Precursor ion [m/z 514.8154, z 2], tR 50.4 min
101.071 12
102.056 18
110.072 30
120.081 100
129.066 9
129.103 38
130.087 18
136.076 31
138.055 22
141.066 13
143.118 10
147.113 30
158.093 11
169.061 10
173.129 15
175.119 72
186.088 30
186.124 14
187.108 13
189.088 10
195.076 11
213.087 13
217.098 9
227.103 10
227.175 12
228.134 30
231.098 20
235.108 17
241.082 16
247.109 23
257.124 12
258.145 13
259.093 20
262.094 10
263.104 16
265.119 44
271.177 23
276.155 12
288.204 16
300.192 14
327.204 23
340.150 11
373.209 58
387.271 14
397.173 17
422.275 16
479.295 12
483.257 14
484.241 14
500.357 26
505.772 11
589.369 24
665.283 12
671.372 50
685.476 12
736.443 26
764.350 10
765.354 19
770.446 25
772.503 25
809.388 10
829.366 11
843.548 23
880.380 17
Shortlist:
* ANASK[+57.0215]LVLR 90%
PTMs: carbamidomethylation on K5
Theoretical neutral mass: 1027.6138 Da
Bond coverage: 8 of 8
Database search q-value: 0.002
Stretches of unproven order: none
Marked peaks: y1 175.119 | y2 288.204 | y3 387.271 | y4 500.357 | y5 685.476 | y6 772.503 | y7 843.548 | y7²⁺ 422.275 | y8²⁺ 479.295 | b2 186.088 | b3 257.124 | y2-NH3 271.177 | b2-NH3 169.061 | a2 158.093

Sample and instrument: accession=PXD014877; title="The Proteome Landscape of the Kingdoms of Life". Sample details: organism: Gallus gallus; fraction: high-pH fraction 7. enzyme=trypsin. Instrument and fragmentation method: Q Exactive, HCD.